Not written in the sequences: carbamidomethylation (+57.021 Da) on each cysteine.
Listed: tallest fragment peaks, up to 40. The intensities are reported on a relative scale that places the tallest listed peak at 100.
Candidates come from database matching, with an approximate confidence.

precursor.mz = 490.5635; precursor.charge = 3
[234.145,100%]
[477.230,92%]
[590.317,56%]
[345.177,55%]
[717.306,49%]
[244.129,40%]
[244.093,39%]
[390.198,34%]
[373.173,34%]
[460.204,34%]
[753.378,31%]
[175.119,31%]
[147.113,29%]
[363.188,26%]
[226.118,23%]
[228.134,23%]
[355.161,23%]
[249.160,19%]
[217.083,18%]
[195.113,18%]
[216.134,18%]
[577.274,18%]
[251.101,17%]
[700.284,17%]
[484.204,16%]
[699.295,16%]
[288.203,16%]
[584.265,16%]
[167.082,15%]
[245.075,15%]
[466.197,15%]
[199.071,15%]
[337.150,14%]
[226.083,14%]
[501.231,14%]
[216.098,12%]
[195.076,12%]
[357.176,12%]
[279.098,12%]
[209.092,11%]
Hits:
1) KDEQTDYLNESK (0.99)
Theoretical neutral mass: 1468.6682 Da
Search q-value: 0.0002
Protein's organism: Madurella mycetomatis
Neutral mass: 1468.669 Da
Cleavage: one end was not made by the enzyme
Assigned peaks:
ion	m/z
y1	147.113
internal TD-18	199.071
internal NE-28	216.098
a2	216.134
internal TD	217.083
internal NE-18	226.083
b2-18	226.118
internal LN	228.134
y2	234.145
internal NE	244.093
b2	244.129
internal DE	245.075
internal DY-28	251.101
internal DY	279.098
a3	345.177
b3-18	355.161
internal LNE	357.176
y3	363.188
b3	373.173
y4-17	460.204
y4	477.230
b4-17	484.204
b4	501.231
b5-18	584.265
y5	590.317
b6-18	699.295
b6-17	700.284
b6	717.306
y6	753.378

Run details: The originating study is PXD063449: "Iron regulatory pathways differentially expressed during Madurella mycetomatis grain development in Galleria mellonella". Species: Madurella mycetomatis. Conditions of this sample: strain: MM55; material: mycelia; treatment: iron limitation; time: 7 days; medium: iron-deplete yeast nitrogen base with glucose and glutamine, pH 6.5; extract: SDS lysate, FASP tryptic digest. The protease used was trypsin. Instrument: Q Exactive, HCD.